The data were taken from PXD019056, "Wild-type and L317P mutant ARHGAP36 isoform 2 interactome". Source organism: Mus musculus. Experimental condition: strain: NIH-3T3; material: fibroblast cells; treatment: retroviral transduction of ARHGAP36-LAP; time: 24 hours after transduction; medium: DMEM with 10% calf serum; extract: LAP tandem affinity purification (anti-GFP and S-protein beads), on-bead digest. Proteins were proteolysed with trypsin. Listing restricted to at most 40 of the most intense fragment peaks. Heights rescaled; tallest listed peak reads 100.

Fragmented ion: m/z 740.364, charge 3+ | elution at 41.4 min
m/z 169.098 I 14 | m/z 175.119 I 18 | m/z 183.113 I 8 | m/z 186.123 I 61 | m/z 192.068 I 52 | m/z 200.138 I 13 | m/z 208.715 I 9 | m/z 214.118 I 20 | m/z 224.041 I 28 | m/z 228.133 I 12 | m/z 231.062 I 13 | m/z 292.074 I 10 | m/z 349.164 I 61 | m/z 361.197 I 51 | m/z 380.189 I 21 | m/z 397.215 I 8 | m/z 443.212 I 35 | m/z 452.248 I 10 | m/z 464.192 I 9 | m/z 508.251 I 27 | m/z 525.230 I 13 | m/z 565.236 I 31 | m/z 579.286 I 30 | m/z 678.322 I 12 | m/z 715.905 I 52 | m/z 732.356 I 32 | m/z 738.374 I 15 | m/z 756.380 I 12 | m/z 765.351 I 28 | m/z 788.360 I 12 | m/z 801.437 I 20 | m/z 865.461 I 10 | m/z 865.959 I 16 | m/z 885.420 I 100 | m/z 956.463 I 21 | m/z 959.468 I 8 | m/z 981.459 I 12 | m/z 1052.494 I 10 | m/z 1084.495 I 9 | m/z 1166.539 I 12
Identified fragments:
mz,ion
175.119,y1
200.138,a2
228.133,b2
361.197,y2
380.189,int PPGQ
443.212,y7 2+
452.248,b5-NH3
508.251,int PPGQQ
525.230,int PPNTD
579.286,int PPGQQA
732.356,y13 2+
738.374,b8-H2O
756.380,b8
788.360,y6
885.420,y7
956.463,y8
Matches:
1) QVLGAESAPPGQQAPPNTDWR | 0.90
Molecular formula: C96H147N29O32
Intensity explained: 45%
Bonds covered: 7 of 20
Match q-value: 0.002
Species: Mus musculus